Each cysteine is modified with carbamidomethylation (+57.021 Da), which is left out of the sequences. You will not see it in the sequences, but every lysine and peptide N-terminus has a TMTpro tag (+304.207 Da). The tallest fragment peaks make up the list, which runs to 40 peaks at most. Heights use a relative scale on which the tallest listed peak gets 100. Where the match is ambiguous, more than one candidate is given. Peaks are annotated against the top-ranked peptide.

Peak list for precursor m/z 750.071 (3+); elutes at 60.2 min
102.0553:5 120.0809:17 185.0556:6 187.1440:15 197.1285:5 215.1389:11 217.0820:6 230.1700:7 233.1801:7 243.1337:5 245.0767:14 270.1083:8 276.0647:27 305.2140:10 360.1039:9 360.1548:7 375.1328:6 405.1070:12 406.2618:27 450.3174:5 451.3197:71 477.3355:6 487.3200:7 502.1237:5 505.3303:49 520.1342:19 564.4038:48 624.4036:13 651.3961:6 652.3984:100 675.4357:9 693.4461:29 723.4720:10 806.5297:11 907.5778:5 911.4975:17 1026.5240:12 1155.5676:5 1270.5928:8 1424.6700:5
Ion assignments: 451.3197 y1 | 564.4038 y2 | 693.4461 y3 | 806.5297 y4 | 907.5778 y5 | 406.2618 b1 | 505.3303 b2 | 652.3984 b3 | 911.4975 b5 | 1026.5240 b6 | 1155.5676 b7 | 1270.5928 b8 | 675.4357 y3-H2O | 487.3200 b2-H2O | 1424.6700 b10-H2O | 477.3355 a2 | 624.4036 a3 | 187.1440 internal TL-CO | 197.1285 internal TL-H2O | 215.1389 internal TL | 217.0820 internal DE-CO | 243.1337 internal LE | 245.0767 internal DE | 276.0647 internal CD | 360.1039 internal DED | 375.1328 internal VCD | 405.1070 internal CDE | 520.1342 internal CDED | 102.0553 immonium E | 120.0809 immonium F | 305.2140 intact tag
Shortlist:
- TVFVCDEDATLELK (99%)
Chemical formula: C87[13C]14H164N18[15N]4O32S
Calculated monoisotopic mass: 2247.1954 Da
Intensity explained: 91%
Cleavages seen: 12 of 13
Source protein: Glucosamine-6-phosphate deaminase 1 (GNPDA1, P46926)
Residues: 235-248
Taxon: Homo sapiens
Precursor neutral mass: 2247.191 Da

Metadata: The biological source of the sample is Homo sapiens. Experimental condition: strain: HEK293; material: cells; fraction: 8. Digestion enzyme: trypsin. Acquisition: HCD on Q Exactive.